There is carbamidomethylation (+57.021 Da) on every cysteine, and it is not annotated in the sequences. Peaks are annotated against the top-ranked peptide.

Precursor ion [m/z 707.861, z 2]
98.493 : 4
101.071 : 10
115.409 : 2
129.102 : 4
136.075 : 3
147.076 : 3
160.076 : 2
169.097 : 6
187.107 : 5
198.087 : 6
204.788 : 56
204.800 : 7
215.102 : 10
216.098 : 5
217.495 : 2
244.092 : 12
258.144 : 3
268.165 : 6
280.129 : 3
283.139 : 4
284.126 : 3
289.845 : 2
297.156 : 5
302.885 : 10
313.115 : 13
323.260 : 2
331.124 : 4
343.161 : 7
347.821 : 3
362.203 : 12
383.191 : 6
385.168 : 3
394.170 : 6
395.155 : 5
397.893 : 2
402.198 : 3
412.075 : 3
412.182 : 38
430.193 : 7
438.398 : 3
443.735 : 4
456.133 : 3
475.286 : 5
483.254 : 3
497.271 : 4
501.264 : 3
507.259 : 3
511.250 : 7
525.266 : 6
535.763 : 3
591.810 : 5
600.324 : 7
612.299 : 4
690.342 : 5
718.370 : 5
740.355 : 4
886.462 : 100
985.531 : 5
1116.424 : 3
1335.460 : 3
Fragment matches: y3 +SQK (362.203), y4 +I (475.286), y6 +NE (718.370), y8 +PA (886.462), y8²⁺ (443.735), y9 +V (985.531), b2 +VD (215.102), b3 +Q (343.161), b4 +S (430.193), y1-H2O (129.102), y2-NH3 (258.144), y11-H2O²⁺ (591.810), b4-H2O (412.182), b5-H2O (511.250), a2 (187.107), a4 (402.198), int. PA (169.097), int. QS-H2O (198.087), int. QS (216.098), int. DQ (244.092), int. VPA (268.165), int. PAN (283.139), int. DQS-H2O (313.115), int. DQS (331.124), int. PANEI (525.266), int. PANEIS (612.299), imm Q (101.071)
Candidate: VDQSVPANEISQK, secure
Modified residues: none
Calculated monoisotopic mass: 1413.7100 Da
Intensity explained: 63%
Cleavages seen: 7 of 12
Precursor neutral mass: 1413.707 Da
Order not shown by the fragments: V1-D2, P6-A7, N8-E9, S11-K13

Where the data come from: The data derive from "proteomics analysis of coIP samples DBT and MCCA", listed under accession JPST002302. Taxonomy: Mus musculus. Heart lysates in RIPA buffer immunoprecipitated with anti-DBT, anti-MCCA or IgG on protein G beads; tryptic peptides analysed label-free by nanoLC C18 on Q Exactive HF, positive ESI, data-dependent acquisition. The sample: treatment: IgG control pull-down. The peptides come from proteins digested with trypsin. Method used for fragmentation: HCD.